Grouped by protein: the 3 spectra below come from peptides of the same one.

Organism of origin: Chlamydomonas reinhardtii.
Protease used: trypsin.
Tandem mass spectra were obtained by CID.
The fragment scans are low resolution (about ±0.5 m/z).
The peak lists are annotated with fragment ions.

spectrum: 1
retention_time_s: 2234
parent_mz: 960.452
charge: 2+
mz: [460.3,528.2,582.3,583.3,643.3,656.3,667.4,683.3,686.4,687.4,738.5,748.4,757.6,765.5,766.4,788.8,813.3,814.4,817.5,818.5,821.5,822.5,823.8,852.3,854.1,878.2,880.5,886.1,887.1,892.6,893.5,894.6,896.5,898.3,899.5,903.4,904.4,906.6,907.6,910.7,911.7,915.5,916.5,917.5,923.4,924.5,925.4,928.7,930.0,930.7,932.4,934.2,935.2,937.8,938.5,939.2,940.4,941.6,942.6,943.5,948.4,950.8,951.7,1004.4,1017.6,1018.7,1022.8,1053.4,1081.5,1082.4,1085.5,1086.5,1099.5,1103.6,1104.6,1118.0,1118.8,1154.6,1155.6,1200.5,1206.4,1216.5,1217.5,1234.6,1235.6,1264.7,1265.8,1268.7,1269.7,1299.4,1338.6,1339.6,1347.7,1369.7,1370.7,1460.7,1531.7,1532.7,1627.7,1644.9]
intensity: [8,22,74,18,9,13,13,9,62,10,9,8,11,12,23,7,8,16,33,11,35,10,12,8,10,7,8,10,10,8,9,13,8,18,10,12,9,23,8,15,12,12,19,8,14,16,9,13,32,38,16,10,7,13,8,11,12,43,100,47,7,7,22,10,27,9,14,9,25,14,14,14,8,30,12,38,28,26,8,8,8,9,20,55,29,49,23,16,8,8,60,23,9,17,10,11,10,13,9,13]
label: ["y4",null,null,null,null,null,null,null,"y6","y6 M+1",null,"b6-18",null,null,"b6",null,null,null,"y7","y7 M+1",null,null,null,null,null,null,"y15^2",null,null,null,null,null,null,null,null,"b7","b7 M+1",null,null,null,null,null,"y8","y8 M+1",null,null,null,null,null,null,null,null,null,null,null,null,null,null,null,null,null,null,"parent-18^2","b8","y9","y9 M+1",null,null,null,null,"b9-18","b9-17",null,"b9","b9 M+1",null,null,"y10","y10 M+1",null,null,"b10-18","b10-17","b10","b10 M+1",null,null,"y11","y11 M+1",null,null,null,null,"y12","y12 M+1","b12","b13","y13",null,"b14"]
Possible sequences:
- C[+57.0215]LNYTNHTVMPEALEK (99%)

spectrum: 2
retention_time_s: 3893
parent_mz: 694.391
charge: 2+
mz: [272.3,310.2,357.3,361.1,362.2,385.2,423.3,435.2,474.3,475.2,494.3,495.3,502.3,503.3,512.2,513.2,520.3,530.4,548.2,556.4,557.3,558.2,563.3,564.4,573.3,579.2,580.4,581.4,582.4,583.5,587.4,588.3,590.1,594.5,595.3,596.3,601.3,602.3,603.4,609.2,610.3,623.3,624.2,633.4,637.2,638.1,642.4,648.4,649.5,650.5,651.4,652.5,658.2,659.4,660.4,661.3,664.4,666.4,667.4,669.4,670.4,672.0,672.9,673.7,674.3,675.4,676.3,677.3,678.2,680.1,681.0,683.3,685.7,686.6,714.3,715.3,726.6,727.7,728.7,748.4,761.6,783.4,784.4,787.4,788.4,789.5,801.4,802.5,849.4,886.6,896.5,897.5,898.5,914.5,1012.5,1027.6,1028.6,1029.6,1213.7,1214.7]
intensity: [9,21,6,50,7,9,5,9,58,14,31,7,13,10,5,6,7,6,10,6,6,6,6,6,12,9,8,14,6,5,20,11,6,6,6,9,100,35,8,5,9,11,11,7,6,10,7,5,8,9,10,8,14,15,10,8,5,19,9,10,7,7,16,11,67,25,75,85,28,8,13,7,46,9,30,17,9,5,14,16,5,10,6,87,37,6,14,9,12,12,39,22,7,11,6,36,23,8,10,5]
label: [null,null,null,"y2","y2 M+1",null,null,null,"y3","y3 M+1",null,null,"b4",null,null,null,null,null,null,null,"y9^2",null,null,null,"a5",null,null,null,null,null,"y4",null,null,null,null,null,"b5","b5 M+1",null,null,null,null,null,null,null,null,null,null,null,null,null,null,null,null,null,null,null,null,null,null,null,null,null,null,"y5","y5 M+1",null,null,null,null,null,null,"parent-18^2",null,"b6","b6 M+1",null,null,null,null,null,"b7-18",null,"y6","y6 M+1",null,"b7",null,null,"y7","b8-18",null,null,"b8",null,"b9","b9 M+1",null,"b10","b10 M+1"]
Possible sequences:
- [-17.0265]-QYLNVLSIIWR (99%)

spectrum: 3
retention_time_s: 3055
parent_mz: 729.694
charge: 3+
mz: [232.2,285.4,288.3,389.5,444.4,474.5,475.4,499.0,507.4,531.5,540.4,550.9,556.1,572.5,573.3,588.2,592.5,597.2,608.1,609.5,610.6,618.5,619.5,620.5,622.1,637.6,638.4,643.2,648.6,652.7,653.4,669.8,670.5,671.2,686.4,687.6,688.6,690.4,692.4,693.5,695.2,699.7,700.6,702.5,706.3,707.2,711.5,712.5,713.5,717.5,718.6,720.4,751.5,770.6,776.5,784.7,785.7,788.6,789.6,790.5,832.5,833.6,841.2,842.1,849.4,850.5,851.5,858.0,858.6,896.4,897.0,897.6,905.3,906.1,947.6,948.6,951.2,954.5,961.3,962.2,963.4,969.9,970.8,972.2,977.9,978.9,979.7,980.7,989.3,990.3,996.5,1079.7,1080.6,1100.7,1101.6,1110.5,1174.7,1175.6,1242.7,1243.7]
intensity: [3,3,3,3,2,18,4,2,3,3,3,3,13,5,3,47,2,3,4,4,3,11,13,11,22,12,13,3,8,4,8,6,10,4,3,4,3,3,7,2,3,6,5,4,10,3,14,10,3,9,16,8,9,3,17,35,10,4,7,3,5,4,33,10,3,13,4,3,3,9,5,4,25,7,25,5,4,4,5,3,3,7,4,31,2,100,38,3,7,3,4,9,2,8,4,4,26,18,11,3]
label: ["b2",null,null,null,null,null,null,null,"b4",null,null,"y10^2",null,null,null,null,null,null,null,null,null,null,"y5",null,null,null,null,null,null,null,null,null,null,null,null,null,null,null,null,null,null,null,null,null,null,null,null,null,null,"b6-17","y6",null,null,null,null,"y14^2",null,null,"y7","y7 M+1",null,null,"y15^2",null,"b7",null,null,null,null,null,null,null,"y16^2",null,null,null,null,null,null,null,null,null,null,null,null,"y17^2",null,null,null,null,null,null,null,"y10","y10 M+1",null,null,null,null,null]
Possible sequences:
- AC[+57.0215]FQLNDTHPTIAVAELMR (99%)

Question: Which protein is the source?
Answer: Alpha-1,4 glucan phosphorylase (PHOA, Q2VA40).

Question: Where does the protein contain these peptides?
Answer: ACFQLNDTHPTIAVAELMR (359-377), CLNYTNHTVMPEALEK (397-412), QYLNVLSIIWR (612-622).

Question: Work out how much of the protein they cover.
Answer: 46 of 872 amino acid residues (5%).